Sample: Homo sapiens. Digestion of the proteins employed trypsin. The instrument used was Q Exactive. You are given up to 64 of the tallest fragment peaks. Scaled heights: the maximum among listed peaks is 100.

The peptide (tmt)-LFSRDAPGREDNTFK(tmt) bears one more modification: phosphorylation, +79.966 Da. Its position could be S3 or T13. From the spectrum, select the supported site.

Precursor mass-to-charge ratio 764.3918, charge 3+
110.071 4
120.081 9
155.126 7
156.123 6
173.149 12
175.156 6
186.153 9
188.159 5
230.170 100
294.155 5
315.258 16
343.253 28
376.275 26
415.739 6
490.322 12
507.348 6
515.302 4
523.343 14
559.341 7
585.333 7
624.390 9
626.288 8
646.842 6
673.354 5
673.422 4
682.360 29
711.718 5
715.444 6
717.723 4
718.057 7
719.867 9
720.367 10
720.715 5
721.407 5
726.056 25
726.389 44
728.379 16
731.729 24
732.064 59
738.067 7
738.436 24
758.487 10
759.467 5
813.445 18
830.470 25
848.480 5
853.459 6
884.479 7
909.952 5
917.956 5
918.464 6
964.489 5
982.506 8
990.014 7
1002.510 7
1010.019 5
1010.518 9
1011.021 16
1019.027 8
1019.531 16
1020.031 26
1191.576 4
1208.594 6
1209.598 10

y3+ at 624.390, y10++ at 682.360 and y4+ at 738.436 can be explained by S3 but not by T13. The site is S3, and the peptide is written (tmt)-LFS(ph)RDAPGREDNTFK(tmt).

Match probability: 0.99
Annotated peaks:
120.08 → imm F
230.17 → cleaved tag
315.26 → a1+
343.25 → b1+
376.28 → y1+
415.74 → b5-H3PO4++
490.32 → b2+
523.34 → y2+
559.34 → b3-H3PO4+
624.39 → y3+
646.84 → y9++
673.35 → y10-H2O++
682.36 → y10++
715.44 → b4-H3PO4+
721.41 → y4-NH3+
728.38 → b11-H3PO4++
731.73 → precursor-H3PO4+++
732.06 → precursor-H3PO4+++ isotope
738.44 → y4+
830.47 → b5-H3PO4+
853.46 → y5+
964.49 → y6-H2O+
982.51 → y6+